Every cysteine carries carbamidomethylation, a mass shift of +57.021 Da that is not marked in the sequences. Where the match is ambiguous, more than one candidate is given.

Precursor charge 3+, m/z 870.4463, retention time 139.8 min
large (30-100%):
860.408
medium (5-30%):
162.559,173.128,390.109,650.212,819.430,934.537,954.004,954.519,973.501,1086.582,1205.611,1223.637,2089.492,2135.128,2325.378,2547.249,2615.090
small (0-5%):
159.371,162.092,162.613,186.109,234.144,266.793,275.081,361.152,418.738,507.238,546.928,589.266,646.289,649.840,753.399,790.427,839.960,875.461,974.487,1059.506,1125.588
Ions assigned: 234.144 y2 | 507.238 y5 | 860.408 y9 | 973.501 y10 | 1086.582 y11 | 1223.637 y12 | 790.427 y15^2+ | 839.960 y16^2+ | 954.004 y18^2+ | 2135.128 y20 | 361.152 b3 | 875.461 b15^2+ | 1205.611 y12-H2O | 173.128 a2 | 275.081 internal CN | 390.109 internal CND
Peptide call: SICNDILDVLDKHLIPAANSGESK (0.90)
PTMs: only the fixed ones | Calculated mass: 2608.3167 Da | Intensity explained: 66% | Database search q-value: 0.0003

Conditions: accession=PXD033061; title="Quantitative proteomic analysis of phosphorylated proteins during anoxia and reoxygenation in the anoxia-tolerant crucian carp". Species sampled: Carassius carassius. Sample conditions: material: brain; extract: phosphopeptides (TiO2 enrichment). Peptides were generated by digestion with trypsin. The instrument used was Q Exactive.